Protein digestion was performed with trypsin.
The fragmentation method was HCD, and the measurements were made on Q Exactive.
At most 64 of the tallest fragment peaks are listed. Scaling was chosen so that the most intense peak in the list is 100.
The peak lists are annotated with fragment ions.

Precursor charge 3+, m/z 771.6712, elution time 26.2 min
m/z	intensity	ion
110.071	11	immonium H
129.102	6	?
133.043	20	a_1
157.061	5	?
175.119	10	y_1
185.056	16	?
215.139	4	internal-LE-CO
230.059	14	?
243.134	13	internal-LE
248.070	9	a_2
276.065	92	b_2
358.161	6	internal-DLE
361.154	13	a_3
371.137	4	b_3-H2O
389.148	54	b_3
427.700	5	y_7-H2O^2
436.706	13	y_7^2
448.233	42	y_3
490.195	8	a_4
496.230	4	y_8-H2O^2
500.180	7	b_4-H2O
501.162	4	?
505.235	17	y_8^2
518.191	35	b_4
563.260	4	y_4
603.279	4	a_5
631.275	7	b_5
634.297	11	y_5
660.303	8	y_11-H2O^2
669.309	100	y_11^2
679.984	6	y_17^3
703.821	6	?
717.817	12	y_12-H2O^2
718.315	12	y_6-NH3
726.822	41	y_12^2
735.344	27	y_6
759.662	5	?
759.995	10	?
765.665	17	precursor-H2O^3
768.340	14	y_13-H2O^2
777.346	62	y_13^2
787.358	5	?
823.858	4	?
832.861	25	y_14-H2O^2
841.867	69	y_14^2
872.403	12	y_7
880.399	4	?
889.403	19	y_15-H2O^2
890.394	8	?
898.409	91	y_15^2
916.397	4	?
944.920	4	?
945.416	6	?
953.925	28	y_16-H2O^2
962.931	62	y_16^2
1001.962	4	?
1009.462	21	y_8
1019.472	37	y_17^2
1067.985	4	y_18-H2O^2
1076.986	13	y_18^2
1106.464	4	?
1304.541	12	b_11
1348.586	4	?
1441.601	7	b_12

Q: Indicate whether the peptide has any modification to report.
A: Modified: yes (carbamidomethylation on C1, deamidation on N8 and carbamidomethylation on C18).

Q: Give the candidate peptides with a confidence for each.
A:
* C[+57.0215]DLELETN[+0.9840]GRDHHTADLC[+57.0215]R (confident, 99%)